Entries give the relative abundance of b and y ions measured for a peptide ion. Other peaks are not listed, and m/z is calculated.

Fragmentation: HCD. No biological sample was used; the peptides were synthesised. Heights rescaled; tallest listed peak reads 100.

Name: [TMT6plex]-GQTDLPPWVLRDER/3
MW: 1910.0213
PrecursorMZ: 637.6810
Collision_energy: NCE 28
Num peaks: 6
175.119 15 y1+
304.162 100 y2+
631.325 46 b4+
640.859 38 y10++
744.409 15 b5+
804.441 46 b12++

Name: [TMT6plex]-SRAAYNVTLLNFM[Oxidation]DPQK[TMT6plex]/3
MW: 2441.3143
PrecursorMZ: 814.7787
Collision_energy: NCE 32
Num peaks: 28
301.197 18 y3++
317.202 1 b1+
358.711 2 y4++
376.276 19 y1+
446.746 5 b6++
496.280 7 b7++
504.334 6 y2+
505.763 3 y6++
546.804 36 b8++
601.387 100 y3+
603.346 54 b9++
659.888 40 b10++
716.414 21 y4+
716.909 46 b11++
778.441 2 b5+
790.443 16 b12++
832.948 2 y12++
863.449 10 y5+
863.961 5 b13++
892.484 2 b6+
921.474 14 b14++
991.552 3 b7+
1010.518 5 y6+
1092.600 6 b8+
1124.561 8 y7+
1205.684 5 b9+
1318.768 4 b10+
1432.811 2 b11+

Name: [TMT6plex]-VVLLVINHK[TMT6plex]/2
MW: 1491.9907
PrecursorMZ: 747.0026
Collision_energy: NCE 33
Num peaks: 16
329.239 100 b1+
376.276 99 y1+
428.307 75 b2+
513.335 45 y2+
541.391 87 b3+
627.378 72 y3+
654.475 80 b4+
740.462 77 y4+
753.544 85 b5+
839.530 64 y5+
866.628 40 b6+
952.614 51 y6+
980.671 28 b7+
1065.698 36 y7+
1117.729 13 b8+
1164.767 49 y8+

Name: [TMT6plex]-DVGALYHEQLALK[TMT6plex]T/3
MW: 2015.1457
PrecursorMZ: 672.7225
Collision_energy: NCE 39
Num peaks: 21
345.197 24 b1+
444.266 12 b2+
477.323 41 y2+
493.269 42 b7++
501.287 22 b3+
557.790 47 b8++
572.324 89 b4+
584.848 3 y8++
590.407 30 y3+
621.819 30 b9++
661.445 40 y4+
678.361 8 b10++
685.408 100 b5+
713.880 3 b11++
774.529 19 y5+
848.472 68 b6+
902.587 10 y6+
985.530 2 b7+
1031.630 9 y7+
1114.573 1 b8+
1168.689 2 y8+

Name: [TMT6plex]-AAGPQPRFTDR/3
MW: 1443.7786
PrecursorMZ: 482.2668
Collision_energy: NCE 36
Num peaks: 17
175.119 83 y1+
290.146 2 y2+
301.207 10 b1+
372.244 13 b2+
391.194 4 y3+
396.212 6 y6++
429.266 100 b3+
454.269 7 b7++
508.767 2 y8++
526.319 2 b4+
527.803 1 b8++
537.278 6 y9++
538.262 13 y4+
572.797 12 y10++
578.327 5 b9++
635.841 57 b10++
654.377 17 b5+

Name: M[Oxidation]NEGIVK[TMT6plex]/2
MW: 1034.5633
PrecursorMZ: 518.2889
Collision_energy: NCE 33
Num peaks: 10
262.086 41 b2+
376.276 59 y1+
391.128 23 b3+
448.150 13 b4+
475.344 100 y2+
561.234 5 b5+
588.428 17 y3+
645.450 67 y4+
774.492 21 y5+
888.535 4 y6+

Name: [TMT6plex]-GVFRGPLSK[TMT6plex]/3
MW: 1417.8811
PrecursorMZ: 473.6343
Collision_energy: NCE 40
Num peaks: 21
287.192 16 b1+
337.226 5 y4++
345.218 28 b4++
373.729 5 b5++
376.276 35 y1+
386.260 57 b2+
422.256 3 b6++
443.787 2 y6++
463.308 100 y2+
478.798 5 b7++
517.321 7 y7++
522.314 7 b8++
533.328 31 b3+
566.856 4 y8++
576.392 35 y3+
673.445 26 y4+
689.430 2 b4+
730.466 54 y5+
843.504 1 b6+
956.588 1 b7+
1043.620 2 b8+

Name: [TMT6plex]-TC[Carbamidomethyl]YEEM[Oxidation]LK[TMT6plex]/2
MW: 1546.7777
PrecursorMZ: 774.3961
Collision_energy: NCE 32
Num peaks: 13
331.218 68 b1+
376.276 100 y1+
489.360 47 y2+
491.249 46 b2+
636.395 22 y3+
654.312 34 b3+
783.354 67 b4+
894.480 15 y5+
912.397 68 b5+
1057.544 13 y6+
1059.432 17 b6+
1172.516 18 b7+
1217.574 17 y7+

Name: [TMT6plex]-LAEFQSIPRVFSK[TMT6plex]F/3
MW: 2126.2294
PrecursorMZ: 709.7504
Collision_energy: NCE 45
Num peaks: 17
343.254 57 b1+
414.291 40 b2+
523.344 12 y2+
543.334 100 b3+
555.337 8 y7++
610.376 33 y3+
636.369 7 b9++
690.402 45 b4+
757.445 23 y4+
759.438 7 b11++
792.959 7 y11++
818.461 33 b5+
856.513 13 y5+
905.493 31 b6+
1018.577 8 b7+
1109.667 7 y7+
1309.783 5 y9+

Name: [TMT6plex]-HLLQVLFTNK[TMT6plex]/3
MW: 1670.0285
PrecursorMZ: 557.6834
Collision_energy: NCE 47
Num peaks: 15
184.118 3 b1++
240.660 10 b2++
297.202 15 b3++
361.232 56 b4++
367.229 95 b1+
376.276 32 y1+
410.766 3 b5++
480.313 100 b2+
490.319 35 y2+
591.366 36 y3+
593.397 83 b3+
721.456 49 b4+
738.435 22 y4+
820.524 7 b5+
851.519 4 y5+

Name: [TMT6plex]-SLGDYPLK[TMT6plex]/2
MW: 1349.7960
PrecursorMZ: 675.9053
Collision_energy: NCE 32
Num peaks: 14
317.202 20 b1+
376.276 27 y1+
430.286 15 b2+
487.308 6 b3+
489.360 4 y2+
586.413 46 y3+
602.335 100 b4+
749.476 76 y4+
765.398 30 b5+
862.451 4 b6+
864.503 5 y5+
921.524 19 y6+
975.535 8 b7+
1034.608 12 y7+

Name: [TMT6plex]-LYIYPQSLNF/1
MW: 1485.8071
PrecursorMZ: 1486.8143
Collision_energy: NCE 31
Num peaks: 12
280.129 2 y2+
343.254 24 b1+
506.318 74 b2+
619.402 100 b3+
705.357 17 y6+
782.465 90 b4+
868.420 7 y7+
879.518 2 b5+
1007.576 11 b6+
1094.608 11 b7+
1207.692 4 b8+
1321.735 4 b9+